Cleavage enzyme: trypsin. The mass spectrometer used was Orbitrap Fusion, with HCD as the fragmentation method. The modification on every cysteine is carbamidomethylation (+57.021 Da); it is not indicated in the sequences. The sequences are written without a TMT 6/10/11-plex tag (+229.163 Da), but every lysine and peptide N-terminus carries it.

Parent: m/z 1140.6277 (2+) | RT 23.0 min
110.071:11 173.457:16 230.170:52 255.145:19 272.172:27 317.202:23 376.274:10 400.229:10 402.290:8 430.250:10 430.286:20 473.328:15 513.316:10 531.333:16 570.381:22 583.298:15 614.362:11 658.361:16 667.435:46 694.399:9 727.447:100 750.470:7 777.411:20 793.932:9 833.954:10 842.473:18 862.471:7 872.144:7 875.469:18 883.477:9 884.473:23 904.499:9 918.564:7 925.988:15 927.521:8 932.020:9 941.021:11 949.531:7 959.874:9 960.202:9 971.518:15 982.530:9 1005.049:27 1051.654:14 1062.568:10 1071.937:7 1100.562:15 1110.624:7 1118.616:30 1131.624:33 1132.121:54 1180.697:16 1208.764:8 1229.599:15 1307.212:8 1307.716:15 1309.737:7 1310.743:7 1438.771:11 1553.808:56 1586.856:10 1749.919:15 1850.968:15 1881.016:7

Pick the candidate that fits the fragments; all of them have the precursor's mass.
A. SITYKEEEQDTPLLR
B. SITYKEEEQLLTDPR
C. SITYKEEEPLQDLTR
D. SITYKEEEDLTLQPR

The answer is D, SITYKEEEDLTLQPR. b and y ions with a match: 19 for A, 21 for B, 19 for C and 31 for D.

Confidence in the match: very strong, 99%
Peak identities:
- 727.447: y6
- 1553.808: b9
- 1132.121: precursor-NH3^2+
- 230.170: whole tag
- 1131.624: precursor-H2O^2+
- 1005.049: b13^2+
- 272.172: y2
- 884.473: b11^2+
- 317.202: b1
- 777.411: b9^2+
- 430.286: b2
- 255.145: y2-NH3
- 875.469: y12^2+
- 842.473: y7
- 531.333: b3
- 1180.697: b6
- 1100.562: y9
- 1850.968: y13
- 1229.599: y10
- 1749.919: y12
- 925.988: y13^2+
- 971.518: y8
- 1051.654: b5
- 941.021: b12^2+
- 614.362: y5
- 1438.771: b8
- 400.229: y3
- 513.316: y4
- 1586.856: y11
- 833.954: b10^2+
- 694.399: b4
- 793.932: y11^2+
- 982.530: y14^2+
- 402.290: a2
- 1310.743: b7 13C
- 1309.737: b7
- 1881.016: b12